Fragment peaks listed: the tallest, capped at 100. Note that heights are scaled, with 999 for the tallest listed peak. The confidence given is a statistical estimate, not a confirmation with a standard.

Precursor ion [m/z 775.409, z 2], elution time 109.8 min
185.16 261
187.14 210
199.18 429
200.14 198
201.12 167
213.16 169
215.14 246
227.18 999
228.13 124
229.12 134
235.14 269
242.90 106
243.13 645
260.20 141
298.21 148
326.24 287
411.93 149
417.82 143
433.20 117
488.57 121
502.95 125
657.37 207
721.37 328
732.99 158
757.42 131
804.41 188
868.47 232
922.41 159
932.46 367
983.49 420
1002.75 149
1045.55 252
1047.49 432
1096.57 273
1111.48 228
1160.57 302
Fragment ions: 199.18 (a2); 227.18 (b2); 326.24 (b3); 657.37 (y6-CH4SO); 721.37 (y6); 804.41 (y7-CH4SO); 868.47 (b9-H2O); 922.41 (y8-NH3); 932.46 (y9-CH4SO); 1047.49 (y10-CH4SO); 1111.48 (y10); 1160.57 (y11-CH4SO)
Interpretation: ILVLDGAM(+15.99)GTM(+15.99)IQR
Probability: 90%
Other possibilities: none found
Mods: oxidation on M8 and oxidation on M11
Molecular formula: C65H116N18O21S2
Theoretical neutral mass: 1548.8004 Da
Backbone bonds with an ion: 4 of 13
Species: Chlorobaculum tepidum
Observed mass: 1548.803 Da
Order taken from the database: D5-M8, G9-R14

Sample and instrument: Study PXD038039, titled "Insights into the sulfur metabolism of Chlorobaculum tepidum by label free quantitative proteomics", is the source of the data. This sample is of Chlorobaculum tepidum TLS origin. Sample details: material: whole cell lysate; time: 40 hours post incubation. Protein cleavage by trypsin. Note that fragmentation was by HCD.